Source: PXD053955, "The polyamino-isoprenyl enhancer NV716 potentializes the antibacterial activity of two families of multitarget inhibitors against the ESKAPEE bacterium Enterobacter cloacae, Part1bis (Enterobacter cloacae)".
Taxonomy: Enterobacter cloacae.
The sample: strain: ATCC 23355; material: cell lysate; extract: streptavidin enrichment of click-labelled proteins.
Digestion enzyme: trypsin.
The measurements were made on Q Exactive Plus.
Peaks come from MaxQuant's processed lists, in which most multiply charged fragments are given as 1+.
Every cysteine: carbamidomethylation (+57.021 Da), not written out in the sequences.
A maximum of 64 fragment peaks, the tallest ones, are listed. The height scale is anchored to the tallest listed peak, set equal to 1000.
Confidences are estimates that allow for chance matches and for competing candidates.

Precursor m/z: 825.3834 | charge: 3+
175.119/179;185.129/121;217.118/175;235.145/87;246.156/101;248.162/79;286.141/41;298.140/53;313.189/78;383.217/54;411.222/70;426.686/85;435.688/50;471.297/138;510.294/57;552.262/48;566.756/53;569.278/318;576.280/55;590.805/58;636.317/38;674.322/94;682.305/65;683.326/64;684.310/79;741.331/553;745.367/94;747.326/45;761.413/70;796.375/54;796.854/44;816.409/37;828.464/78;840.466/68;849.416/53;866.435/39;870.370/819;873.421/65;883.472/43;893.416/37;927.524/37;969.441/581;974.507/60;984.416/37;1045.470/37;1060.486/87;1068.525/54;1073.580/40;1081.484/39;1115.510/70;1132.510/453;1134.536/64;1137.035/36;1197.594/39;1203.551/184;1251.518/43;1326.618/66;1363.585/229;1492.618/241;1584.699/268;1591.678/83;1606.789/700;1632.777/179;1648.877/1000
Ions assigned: 870.37 -> y8, 969.44 -> y9, 741.33 -> y7, 1132.51 -> y10, 569.28 -> y5, 1492.62 -> y13, 1363.59 -> y12, 1203.55 -> y11, 175.12 -> y1, 185.13 -> b2, 246.16 -> y2, 426.69 -> y8-H2O++, 1591.68 -> y14, 684.31 -> y6, 313.19 -> b3, 383.22 -> y3, 566.76 -> y10++, 435.69 -> y8++, 552.26 -> y5-NH3, 883.47 -> b8, 286.14 -> int(VEG), 1081.48 -> y19++, 866.44 -> b8-NH3, 636.32 -> b11++
Assignment: ALQGEK[+43.0058]NVVECAYVEGDGEHAR
P(correct): 90%
Close rivals: none close
PTMs: carbamylation on K6
Monoisotopic mass: 2473.1292 Da
Mass error: -0.3 ppm
Intensity explained: 50%
Protein's organism: Enterobacter cloacae
Neutral mass: 2473.128 Da